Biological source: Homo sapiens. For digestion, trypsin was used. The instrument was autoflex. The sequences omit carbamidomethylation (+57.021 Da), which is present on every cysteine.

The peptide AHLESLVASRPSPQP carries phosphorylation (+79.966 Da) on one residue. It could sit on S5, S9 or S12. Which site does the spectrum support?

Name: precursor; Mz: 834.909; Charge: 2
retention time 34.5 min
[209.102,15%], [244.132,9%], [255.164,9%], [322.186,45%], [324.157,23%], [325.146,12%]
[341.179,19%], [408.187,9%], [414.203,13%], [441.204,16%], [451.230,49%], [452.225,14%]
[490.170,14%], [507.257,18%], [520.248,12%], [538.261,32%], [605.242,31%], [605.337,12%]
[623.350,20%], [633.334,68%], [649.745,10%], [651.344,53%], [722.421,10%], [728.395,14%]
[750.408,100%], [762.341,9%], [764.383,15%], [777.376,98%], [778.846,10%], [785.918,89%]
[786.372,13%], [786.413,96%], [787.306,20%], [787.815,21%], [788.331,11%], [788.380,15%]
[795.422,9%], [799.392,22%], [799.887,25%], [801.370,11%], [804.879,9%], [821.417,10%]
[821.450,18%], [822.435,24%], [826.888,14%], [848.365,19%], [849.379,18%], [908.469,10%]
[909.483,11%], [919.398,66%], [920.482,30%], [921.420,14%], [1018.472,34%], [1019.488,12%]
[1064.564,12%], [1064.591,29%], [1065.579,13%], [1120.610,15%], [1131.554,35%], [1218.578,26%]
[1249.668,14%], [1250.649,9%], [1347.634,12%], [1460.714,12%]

A fit to y5 at 605.242, b9 at 908.469 and b10 at 1064.591 is obtained with S12 and not with S9. Checked against b6 at 651.344, y8 at 919.398 and y10 at 1131.554: S12 fits, no fit for S5. The answer is S12, corresponding to AHLESLVASRPS[Phospho]PQP.

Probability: 0.99
What each peak is: 750.408 [b7], 777.376 [b14^2], 786.413 [p-98^2 M+1], 785.918 [p-98^2], 633.334 [b6-18], 919.398 [y8], 651.344 [b6], 451.230 [b4], 322.186 [b3], 1131.554 [y10], 1018.472 [y9], 538.261 [b5], 605.242 [y5], 920.482 [y9-98], 1064.591 [b10], 1218.578 [y11], 799.887 [y14^2 M+1], 324.157 [y3-17], 799.392 [y14^2], 623.350 [a6], 848.365 [y7], 341.179 [y3], 507.257 [y5-98], 821.450 [b8], 209.102 [b2], 1120.610 [y11-98], 490.170 [y4-18], 1249.668 [y12-98], 728.395 [b14-98^2], 520.248 [b5-18], 1460.714 [y13], 1347.634 [y12], 821.417 [y8-98], 722.421 [a7], 908.469 [b9], 244.132 [y2]